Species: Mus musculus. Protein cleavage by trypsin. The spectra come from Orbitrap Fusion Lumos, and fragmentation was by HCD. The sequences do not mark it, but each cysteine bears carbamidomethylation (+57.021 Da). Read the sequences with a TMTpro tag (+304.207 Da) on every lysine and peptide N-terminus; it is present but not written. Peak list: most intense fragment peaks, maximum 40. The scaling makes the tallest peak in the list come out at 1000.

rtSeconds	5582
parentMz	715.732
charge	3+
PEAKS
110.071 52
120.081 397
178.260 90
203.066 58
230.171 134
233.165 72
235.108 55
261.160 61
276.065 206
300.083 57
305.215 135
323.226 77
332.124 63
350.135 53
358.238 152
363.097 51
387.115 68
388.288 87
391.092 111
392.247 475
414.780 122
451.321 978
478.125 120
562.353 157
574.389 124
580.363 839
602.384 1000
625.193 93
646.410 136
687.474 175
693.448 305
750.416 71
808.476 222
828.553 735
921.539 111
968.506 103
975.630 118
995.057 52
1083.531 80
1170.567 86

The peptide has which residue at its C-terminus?
It is lysine (K).

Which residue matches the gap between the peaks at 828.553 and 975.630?
The two peaks differ by 147.077; this matches phenylalanine (F), residue mass 147.068.

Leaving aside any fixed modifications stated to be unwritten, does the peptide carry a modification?
No, there is none to report.

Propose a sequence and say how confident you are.
* SPLIIFSDCDLEK [99%]

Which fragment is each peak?
120.08 [imm F], 203.07 [SD internal], 233.17 [IF-CO internal], 235.11 [FS internal], 261.16 [IF internal], 276.07 [DC internal], 305.22 [tag ion], 332.12 [FSD-H2O internal], 350.14 [FSD internal], 363.10 [SDC internal], 391.09 [DCD internal], 392.25 [b1+], 451.32 [y1+], 478.13 [SDCD internal], 562.35 [y2-H2O+], 574.39 [a3+], 580.36 [y2+], 602.38 [b3+], 693.45 [y3+], 808.48 [y4+], 828.55 [b5+], 968.51 [y5+], 975.63 [b6+], 1083.53 [y6+], 1170.57 [y7+]

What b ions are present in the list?
b1, b3, b5 and b6.